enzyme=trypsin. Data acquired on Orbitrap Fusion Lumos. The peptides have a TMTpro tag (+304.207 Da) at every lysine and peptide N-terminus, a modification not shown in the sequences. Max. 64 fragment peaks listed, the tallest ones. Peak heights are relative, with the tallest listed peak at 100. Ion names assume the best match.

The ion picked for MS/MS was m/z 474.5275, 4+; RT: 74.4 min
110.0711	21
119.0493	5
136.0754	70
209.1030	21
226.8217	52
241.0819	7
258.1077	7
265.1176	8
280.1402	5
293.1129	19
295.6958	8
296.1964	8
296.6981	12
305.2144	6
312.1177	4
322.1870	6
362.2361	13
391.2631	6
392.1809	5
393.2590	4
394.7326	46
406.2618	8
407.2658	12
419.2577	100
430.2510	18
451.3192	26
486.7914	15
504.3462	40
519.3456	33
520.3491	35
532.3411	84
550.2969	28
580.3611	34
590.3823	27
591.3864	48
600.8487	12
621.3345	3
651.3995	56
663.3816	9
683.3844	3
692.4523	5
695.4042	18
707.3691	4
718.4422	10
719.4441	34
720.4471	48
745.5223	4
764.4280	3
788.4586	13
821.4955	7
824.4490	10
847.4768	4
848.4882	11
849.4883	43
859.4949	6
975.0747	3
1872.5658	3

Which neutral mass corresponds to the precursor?
1894.081 Da. Working: subtract the proton mass 1.00728 from the m/z, then multiply by 4.

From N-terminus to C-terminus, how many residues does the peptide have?
12 residues long.

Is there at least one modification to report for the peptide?
No modification to report.

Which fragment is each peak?
419.2577 (b2+); 532.3411 (b3+); 136.0754 (imm. Y); 651.3995 (y3+); 394.7326 (y4++); 504.3462 (a3+); 580.3611 (y2+); 451.3192 (y1+); 209.1030 (int. AH); 110.0711 (imm. H); 293.1129 (int. YE); 430.2510 (y5++); 695.4042 (b4+); 486.7914 (y6++); 788.4586 (y4+); 362.2361 (b1+); 600.8487 (y8++); 824.4490 (b5+); 265.1176 (int. YE-CO); 305.2144 (cleaved tag); 391.2631 (a2+); 322.1870 (int. LAH); 859.4949 (y5+); 280.1402 (int. AHA); 392.1809 (int. YEV)

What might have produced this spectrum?
  GGIYEVLAHAEK - 0.99

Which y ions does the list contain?
y1, y2, y3, y4, y5, y6 and y8.